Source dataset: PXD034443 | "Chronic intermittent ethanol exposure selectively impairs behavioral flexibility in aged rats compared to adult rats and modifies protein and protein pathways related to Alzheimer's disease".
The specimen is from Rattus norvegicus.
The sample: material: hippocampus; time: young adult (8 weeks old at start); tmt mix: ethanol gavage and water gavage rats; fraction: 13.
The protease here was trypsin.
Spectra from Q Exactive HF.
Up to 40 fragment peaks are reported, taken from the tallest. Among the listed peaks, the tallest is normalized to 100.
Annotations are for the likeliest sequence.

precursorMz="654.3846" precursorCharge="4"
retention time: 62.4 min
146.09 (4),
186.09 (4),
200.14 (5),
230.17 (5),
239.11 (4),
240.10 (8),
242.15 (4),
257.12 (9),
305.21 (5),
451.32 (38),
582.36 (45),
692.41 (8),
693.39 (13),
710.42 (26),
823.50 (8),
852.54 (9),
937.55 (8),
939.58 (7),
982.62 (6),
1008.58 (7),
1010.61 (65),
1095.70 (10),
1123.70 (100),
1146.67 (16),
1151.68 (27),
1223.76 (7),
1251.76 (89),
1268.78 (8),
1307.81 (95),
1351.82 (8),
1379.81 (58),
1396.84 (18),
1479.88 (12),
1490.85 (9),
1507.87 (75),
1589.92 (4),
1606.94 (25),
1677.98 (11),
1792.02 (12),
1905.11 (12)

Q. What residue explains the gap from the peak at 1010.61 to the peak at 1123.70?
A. The peaks are 113.09 apart, matching leucine or isoleucine (L/I) with residue mass 113.08.

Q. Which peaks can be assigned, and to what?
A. 451.32 [y1], 582.36 [y2], 710.42 [y3], 823.50 [y4], 937.55 [y5], 1008.58 [y6], 852.54 [b2], 939.58 [b3], 1010.61 [b4], 1123.70 [b5], 1251.76 [b6], 1379.81 [b7], 1507.87 [b8], 1606.94 [b9], 1677.98 [b10], 1792.02 [b11], 1905.11 [b12], 692.41 [y3-H2O], 693.39 [y3-NH3], 1490.85 [b8-NH3], 1589.92 [b9-NH3], 982.62 [a4], 1095.70 [a5], 1223.76 [a6], 1351.82 [a7], 1479.88 [a8], 186.09 [internal AN], 242.15 [internal IQ], 257.12 [internal QQ], 305.21 [tag ion]

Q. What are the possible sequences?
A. (tmtpro)-K(tmtpro)DSAIQQQVANLQMK(tmtpro) (0.99)

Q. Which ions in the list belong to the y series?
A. y1, y2, y3, y4, y5 and y6.